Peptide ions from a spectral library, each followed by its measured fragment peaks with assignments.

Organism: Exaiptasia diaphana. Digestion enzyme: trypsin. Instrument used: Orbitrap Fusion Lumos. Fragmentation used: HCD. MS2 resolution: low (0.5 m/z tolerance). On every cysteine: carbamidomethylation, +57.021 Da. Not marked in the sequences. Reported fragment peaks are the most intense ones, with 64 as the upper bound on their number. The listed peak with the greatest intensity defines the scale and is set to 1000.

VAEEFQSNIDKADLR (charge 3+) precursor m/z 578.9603
mass:120.06 RelativeIntensity:179 ann:Imm-F
mass:129.16 RelativeIntensity:86
mass:130.13 RelativeIntensity:46
mass:136.14 RelativeIntensity:64
mass:143.14 RelativeIntensity:112 ann:a2
mass:147.17 RelativeIntensity:66
mass:171.14 RelativeIntensity:64 ann:b2
mass:173.15 RelativeIntensity:27
mass:175.13 RelativeIntensity:26 ann:y1
mass:185.17 RelativeIntensity:31
mass:201.15 RelativeIntensity:55
mass:226.17 RelativeIntensity:34
mass:233.19 RelativeIntensity:288
mass:234.20 RelativeIntensity:46
mass:256.27 RelativeIntensity:70
mass:261.13 RelativeIntensity:58
mass:288.23 RelativeIntensity:112 ann:y2
mass:327.30 RelativeIntensity:28
mass:400.45 RelativeIntensity:88
mass:424.26 RelativeIntensity:78
mass:425.32 RelativeIntensity:24
mass:448.98 RelativeIntensity:1000
mass:473.28 RelativeIntensity:35
mass:474.21 RelativeIntensity:33
mass:490.30 RelativeIntensity:25
mass:500.44 RelativeIntensity:26
mass:516.52 RelativeIntensity:30
mass:560.37 RelativeIntensity:26
mass:561.43 RelativeIntensity:36
mass:564.43 RelativeIntensity:26
mass:570.49 RelativeIntensity:41
mass:571.60 RelativeIntensity:35
mass:572.54 RelativeIntensity:24
mass:587.36 RelativeIntensity:56
mass:588.35 RelativeIntensity:31
mass:602.41 RelativeIntensity:24 ann:y5
mass:654.12 RelativeIntensity:64
mass:702.34 RelativeIntensity:31
mass:717.50 RelativeIntensity:49 ann:y6
mass:718.62 RelativeIntensity:57
mass:722.38 RelativeIntensity:34
mass:723.40 RelativeIntensity:25
mass:750.41 RelativeIntensity:58
mass:751.40 RelativeIntensity:31
mass:759.41 RelativeIntensity:32
mass:768.38 RelativeIntensity:41
mass:773.54 RelativeIntensity:64
mass:774.56 RelativeIntensity:43
mass:782.85 RelativeIntensity:34 ann:y13++
mass:783.57 RelativeIntensity:47
mass:799.45 RelativeIntensity:201
mass:800.44 RelativeIntensity:104
mass:801.41 RelativeIntensity:34
mass:818.69 RelativeIntensity:53
mass:830.49 RelativeIntensity:29 ann:y7
mass:874.51 RelativeIntensity:83
mass:875.47 RelativeIntensity:28
mass:878.46 RelativeIntensity:38
mass:896.47 RelativeIntensity:479
mass:897.47 RelativeIntensity:251
mass:898.51 RelativeIntensity:53
mass:944.56 RelativeIntensity:24 ann:y8
mass:1031.56 RelativeIntensity:35 ann:y9
mass:1032.58 RelativeIntensity:26 ann:y9 iso1
Certainty: 99%

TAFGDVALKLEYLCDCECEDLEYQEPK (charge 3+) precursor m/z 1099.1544
mass:120.13 RelativeIntensity:688 ann:Imm-F
mass:129.18 RelativeIntensity:417 ann:y1-H2O
mass:133.09 RelativeIntensity:184
mass:136.06 RelativeIntensity:269 ann:Imm-Y
mass:145.06 RelativeIntensity:391 ann:a2
mass:147.15 RelativeIntensity:201 ann:y1
mass:173.16 RelativeIntensity:430 ann:b2
mass:226.21 RelativeIntensity:173 ann:y2-H2O
mass:244.22 RelativeIntensity:1000 ann:y2
mass:272.17 RelativeIntensity:224
mass:275.21 RelativeIntensity:175
mass:276.09 RelativeIntensity:275
mass:290.17 RelativeIntensity:210
mass:320.16 RelativeIntensity:404 ann:b3
mass:343.24 RelativeIntensity:170
mass:345.25 RelativeIntensity:183
mass:355.22 RelativeIntensity:523 ann:y3-H2O
mass:373.21 RelativeIntensity:201 ann:y3
mass:391.24 RelativeIntensity:172
mass:405.18 RelativeIntensity:179
mass:421.21 RelativeIntensity:171
mass:456.32 RelativeIntensity:247
mass:474.28 RelativeIntensity:255 ann:b5-H2O
mass:484.30 RelativeIntensity:258 ann:y4-NH3
mass:490.33 RelativeIntensity:198
mass:492.31 RelativeIntensity:210 ann:b5
mass:500.31 RelativeIntensity:170
mass:501.35 RelativeIntensity:255 ann:y4
mass:534.31 RelativeIntensity:197
mass:573.39 RelativeIntensity:198 ann:b11++ or b6-H2O
mass:603.40 RelativeIntensity:190
mass:629.37 RelativeIntensity:203
mass:644.32 RelativeIntensity:208 ann:b7-H2O
mass:647.38 RelativeIntensity:429 ann:y5-NH3
mass:663.32 RelativeIntensity:190
mass:664.38 RelativeIntensity:651 ann:y5
mass:665.32 RelativeIntensity:266 ann:y5 iso1
mass:757.46 RelativeIntensity:187 ann:b8-H2O
mass:758.37 RelativeIntensity:177
mass:775.50 RelativeIntensity:395 ann:b8
mass:776.40 RelativeIntensity:240
mass:793.43 RelativeIntensity:533 ann:y6
mass:794.44 RelativeIntensity:232 ann:y6 iso1
mass:885.43 RelativeIntensity:229 ann:b9-H2O
mass:906.42 RelativeIntensity:486 ann:y7
mass:907.51 RelativeIntensity:245 ann:y7 iso1
mass:922.57 RelativeIntensity:211
mass:972.49 RelativeIntensity:408
mass:973.50 RelativeIntensity:275
mass:1016.62 RelativeIntensity:223 ann:b10
mass:1021.51 RelativeIntensity:421 ann:y8
mass:1022.51 RelativeIntensity:270 ann:y8 iso1
mass:1064.65 RelativeIntensity:204 ann:b18-H2O++
mass:1065.56 RelativeIntensity:171
mass:1082.45 RelativeIntensity:182
mass:1145.67 RelativeIntensity:311 ann:b11
mass:1146.68 RelativeIntensity:260 ann:b11 iso1
mass:1150.51 RelativeIntensity:338 ann:y9
mass:1151.59 RelativeIntensity:240 ann:y9 iso1
mass:1172.63 RelativeIntensity:440
mass:1173.56 RelativeIntensity:173
mass:1308.71 RelativeIntensity:214 ann:b12
mass:1310.59 RelativeIntensity:444 ann:y10
mass:1311.59 RelativeIntensity:245 ann:y10 iso1
Certainty: 99%

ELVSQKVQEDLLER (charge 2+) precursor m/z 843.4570
mass:129.16 RelativeIntensity:766
mass:130.18 RelativeIntensity:128
mass:136.11 RelativeIntensity:140
mass:147.09 RelativeIntensity:137
mass:175.19 RelativeIntensity:303 ann:y1
mass:183.15 RelativeIntensity:125
mass:187.12 RelativeIntensity:137
mass:197.16 RelativeIntensity:257
mass:214.17 RelativeIntensity:168
mass:215.14 RelativeIntensity:549 ann:a2
mass:216.15 RelativeIntensity:258
mass:225.15 RelativeIntensity:180 ann:b2-H2O
mass:228.23 RelativeIntensity:277
mass:234.16 RelativeIntensity:181
mass:239.14 RelativeIntensity:139
mass:240.23 RelativeIntensity:289
mass:242.19 RelativeIntensity:192
mass:243.16 RelativeIntensity:547 ann:b2
mass:244.06 RelativeIntensity:158
mass:296.16 RelativeIntensity:126
mass:297.16 RelativeIntensity:135
mass:300.17 RelativeIntensity:131
mass:315.21 RelativeIntensity:148
mass:324.18 RelativeIntensity:163 ann:b3-H2O
mass:342.26 RelativeIntensity:180 ann:b3
mass:345.21 RelativeIntensity:123
mass:353.23 RelativeIntensity:250
mass:370.26 RelativeIntensity:126
mass:411.26 RelativeIntensity:167 ann:b4-H2O
mass:417.30 RelativeIntensity:128 ann:y3
mass:505.37 RelativeIntensity:146
mass:530.36 RelativeIntensity:369 ann:y4
mass:557.24 RelativeIntensity:124 ann:b5
mass:565.49 RelativeIntensity:212 ann:y9++
mass:615.46 RelativeIntensity:128
mass:616.42 RelativeIntensity:171
mass:617.40 RelativeIntensity:136
mass:620.56 RelativeIntensity:192
mass:645.38 RelativeIntensity:237 ann:y5
mass:646.38 RelativeIntensity:143
mass:673.07 RelativeIntensity:371 ann:y11++
mass:684.35 RelativeIntensity:139
mass:713.45 RelativeIntensity:160
mass:722.40 RelativeIntensity:166 ann:y12++
mass:774.46 RelativeIntensity:235 ann:y6
mass:779.32 RelativeIntensity:152
mass:784.53 RelativeIntensity:169 ann:b7
mass:834.76 RelativeIntensity:536 ann:precursor-H2O++
mass:885.59 RelativeIntensity:182
mass:902.51 RelativeIntensity:755 ann:y7
mass:903.52 RelativeIntensity:268 ann:y7 iso1
mass:945.53 RelativeIntensity:125
mass:1001.58 RelativeIntensity:1000 ann:y8
mass:1002.57 RelativeIntensity:423 ann:y8 iso1
mass:1046.52 RelativeIntensity:316
mass:1047.57 RelativeIntensity:154
mass:1074.48 RelativeIntensity:213
mass:1129.70 RelativeIntensity:658 ann:y9
mass:1130.69 RelativeIntensity:322 ann:y9 iso1
mass:1159.64 RelativeIntensity:188
mass:1187.58 RelativeIntensity:141
mass:1257.70 RelativeIntensity:169 ann:y10
mass:1344.76 RelativeIntensity:440 ann:y11
mass:1345.75 RelativeIntensity:206 ann:y11 iso1
Certainty: 99%

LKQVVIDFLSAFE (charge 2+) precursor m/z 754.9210
mass:120.14 RelativeIntensity:1000 ann:Imm-F
mass:129.12 RelativeIntensity:212
mass:130.07 RelativeIntensity:115
mass:136.06 RelativeIntensity:129
mass:147.07 RelativeIntensity:126
mass:148.04 RelativeIntensity:194 ann:y1
mass:159.10 RelativeIntensity:78
mass:183.15 RelativeIntensity:123
mass:191.14 RelativeIntensity:126
mass:201.14 RelativeIntensity:100
mass:219.12 RelativeIntensity:116
mass:228.14 RelativeIntensity:126
mass:229.12 RelativeIntensity:92
mass:235.20 RelativeIntensity:97
mass:242.22 RelativeIntensity:104 ann:b2
mass:243.16 RelativeIntensity:83
mass:244.19 RelativeIntensity:80
mass:261.18 RelativeIntensity:96
mass:263.18 RelativeIntensity:125
mass:295.18 RelativeIntensity:700 ann:y2
mass:296.11 RelativeIntensity:116
mass:327.22 RelativeIntensity:118
mass:354.17 RelativeIntensity:107
mass:365.20 RelativeIntensity:81
mass:370.26 RelativeIntensity:89 ann:b3
mass:376.20 RelativeIntensity:148
mass:384.26 RelativeIntensity:93
mass:393.24 RelativeIntensity:95
mass:423.27 RelativeIntensity:77
mass:453.27 RelativeIntensity:112 ann:y4
mass:455.26 RelativeIntensity:84
mass:469.33 RelativeIntensity:196 ann:b4
mass:483.44 RelativeIntensity:95
mass:489.27 RelativeIntensity:78
mass:515.19 RelativeIntensity:105
mass:516.44 RelativeIntensity:155
mass:534.22 RelativeIntensity:73
mass:540.47 RelativeIntensity:116 ann:a5
mass:542.42 RelativeIntensity:83
mass:563.63 RelativeIntensity:81
mass:566.35 RelativeIntensity:100 ann:y5
mass:568.47 RelativeIntensity:215 ann:b5
mass:580.29 RelativeIntensity:76
mass:582.44 RelativeIntensity:80
mass:592.47 RelativeIntensity:83
mass:609.22 RelativeIntensity:78
mass:640.50 RelativeIntensity:77
mass:647.26 RelativeIntensity:77
mass:652.42 RelativeIntensity:92
mass:660.21 RelativeIntensity:85
mass:663.46 RelativeIntensity:80 ann:b6-H2O
mass:681.50 RelativeIntensity:168 ann:b6
mass:687.42 RelativeIntensity:94
mass:701.61 RelativeIntensity:74
mass:737.30 RelativeIntensity:106
mass:796.56 RelativeIntensity:144 ann:b7
mass:830.30 RelativeIntensity:121
mass:943.57 RelativeIntensity:252 ann:b8
mass:944.64 RelativeIntensity:90 ann:b8 iso1
mass:1002.52 RelativeIntensity:74
mass:1056.66 RelativeIntensity:90 ann:b9
mass:1083.54 RelativeIntensity:85
mass:1125.65 RelativeIntensity:104 ann:b10-H2O
mass:1214.75 RelativeIntensity:185 ann:b11
Certainty: 99%

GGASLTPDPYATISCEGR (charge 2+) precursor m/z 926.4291
mass:129.18 RelativeIntensity:103
mass:130.15 RelativeIntensity:55
mass:136.12 RelativeIntensity:76 ann:Imm-Y
mass:147.12 RelativeIntensity:60
mass:171.13 RelativeIntensity:64
mass:175.14 RelativeIntensity:91 ann:y1
mass:186.08 RelativeIntensity:78 ann:b3
mass:199.23 RelativeIntensity:55
mass:201.13 RelativeIntensity:59
mass:213.14 RelativeIntensity:57
mass:215.21 RelativeIntensity:69 ann:y2-NH3
mass:216.15 RelativeIntensity:147
mass:217.16 RelativeIntensity:56
mass:227.13 RelativeIntensity:55
mass:232.15 RelativeIntensity:56 ann:y2
mass:242.18 RelativeIntensity:56
mass:245.17 RelativeIntensity:64 ann:a4
mass:254.16 RelativeIntensity:60
mass:255.10 RelativeIntensity:97 ann:b4-H2O
mass:284.19 RelativeIntensity:58
mass:287.25 RelativeIntensity:64
mass:297.20 RelativeIntensity:69
mass:302.19 RelativeIntensity:66
mass:310.22 RelativeIntensity:59
mass:311.26 RelativeIntensity:67
mass:314.26 RelativeIntensity:71
mass:329.22 RelativeIntensity:56
mass:332.18 RelativeIntensity:65
mass:340.22 RelativeIntensity:73
mass:341.23 RelativeIntensity:55
mass:345.20 RelativeIntensity:74
mass:355.27 RelativeIntensity:55
mass:356.17 RelativeIntensity:78
mass:358.24 RelativeIntensity:107 ann:a5
mass:368.15 RelativeIntensity:56 ann:b5-H2O
mass:398.29 RelativeIntensity:115
mass:416.10 RelativeIntensity:60
mass:441.27 RelativeIntensity:89
mass:442.17 RelativeIntensity:75
mass:451.26 RelativeIntensity:60
mass:457.36 RelativeIntensity:92
mass:460.22 RelativeIntensity:82
mass:469.29 RelativeIntensity:134 ann:b6-H2O
mass:487.32 RelativeIntensity:66 ann:b6
mass:577.52 RelativeIntensity:81 ann:y10++
mass:608.37 RelativeIntensity:149 ann:y5
mass:643.39 RelativeIntensity:82
mass:721.39 RelativeIntensity:74 ann:y6
mass:797.43 RelativeIntensity:63
mass:806.46 RelativeIntensity:76
mass:822.49 RelativeIntensity:133 ann:y7
mass:893.45 RelativeIntensity:127 ann:y8
mass:908.45 RelativeIntensity:93
mass:917.64 RelativeIntensity:72 ann:precursor-H2O++
mass:1056.52 RelativeIntensity:58 ann:y9
mass:1153.58 RelativeIntensity:1000 ann:y10
mass:1154.58 RelativeIntensity:460 ann:y10 iso1
mass:1178.52 RelativeIntensity:69
mass:1268.64 RelativeIntensity:65 ann:y11
mass:1279.61 RelativeIntensity:87
mass:1280.61 RelativeIntensity:63
mass:1365.69 RelativeIntensity:501 ann:y12
mass:1366.69 RelativeIntensity:284 ann:y12 iso1
mass:1466.67 RelativeIntensity:72 ann:y13
Certainty: 99%

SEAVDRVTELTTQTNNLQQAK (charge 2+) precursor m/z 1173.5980
mass:129.40 RelativeIntensity:208
mass:147.46 RelativeIntensity:166 ann:y1
mass:200.50 RelativeIntensity:169
mass:218.50 RelativeIntensity:314 ann:y2
mass:257.43 RelativeIntensity:139
mass:288.45 RelativeIntensity:206 ann:b3
mass:311.43 RelativeIntensity:167
mass:328.47 RelativeIntensity:439 ann:y3-H2O
mass:329.47 RelativeIntensity:531
mass:330.41 RelativeIntensity:165
mass:346.48 RelativeIntensity:453 ann:y3
mass:456.50 RelativeIntensity:266 ann:y4-H2O
mass:457.47 RelativeIntensity:492
mass:458.49 RelativeIntensity:133
mass:474.54 RelativeIntensity:435 ann:y4
mass:587.62 RelativeIntensity:300 ann:y5
mass:642.83 RelativeIntensity:138
mass:658.53 RelativeIntensity:256 ann:b6
mass:701.59 RelativeIntensity:237 ann:y6
mass:757.60 RelativeIntensity:358 ann:b7
mass:766.73 RelativeIntensity:131 ann:b14++
mass:815.61 RelativeIntensity:273 ann:y7
mass:858.51 RelativeIntensity:348 ann:b8
mass:872.69 RelativeIntensity:161
mass:880.57 RelativeIntensity:158 ann:b16++
mass:881.40 RelativeIntensity:164
mass:914.53 RelativeIntensity:154
mass:916.63 RelativeIntensity:319 ann:y8
mass:917.65 RelativeIntensity:154 ann:y8 iso1
mass:923.10 RelativeIntensity:322 ann:y16++
mass:923.91 RelativeIntensity:416
mass:928.42 RelativeIntensity:171
mass:929.39 RelativeIntensity:136
mass:936.99 RelativeIntensity:188
mass:937.81 RelativeIntensity:323
mass:959.65 RelativeIntensity:131 ann:a9
mass:987.62 RelativeIntensity:856 ann:b9
mass:988.64 RelativeIntensity:390 ann:b9 iso1
mass:1044.66 RelativeIntensity:157 ann:y9
mass:1057.43 RelativeIntensity:164
mass:1065.56 RelativeIntensity:300
mass:1066.42 RelativeIntensity:298
mass:1072.72 RelativeIntensity:142 ann:a10
mass:1100.72 RelativeIntensity:1000 ann:b10
mass:1101.67 RelativeIntensity:561 ann:b10 iso1
mass:1102.74 RelativeIntensity:141
mass:1145.73 RelativeIntensity:234 ann:y10
mass:1146.82 RelativeIntensity:138 ann:y10 iso1
mass:1152.46 RelativeIntensity:179
mass:1155.99 RelativeIntensity:141
mass:1156.88 RelativeIntensity:335
mass:1157.76 RelativeIntensity:197
mass:1165.15 RelativeIntensity:910
mass:1166.02 RelativeIntensity:964
mass:1183.72 RelativeIntensity:148 ann:b11-H2O
mass:1201.72 RelativeIntensity:581 ann:b11
mass:1202.70 RelativeIntensity:359 ann:b11 iso1
mass:1246.73 RelativeIntensity:234 ann:y11
mass:1258.73 RelativeIntensity:143
mass:1302.74 RelativeIntensity:312 ann:b12
mass:1303.74 RelativeIntensity:208 ann:b12 iso1
mass:1359.83 RelativeIntensity:137 ann:y12
mass:1430.85 RelativeIntensity:363 ann:b13
mass:1431.85 RelativeIntensity:246 ann:b13 iso1
Certainty: 99%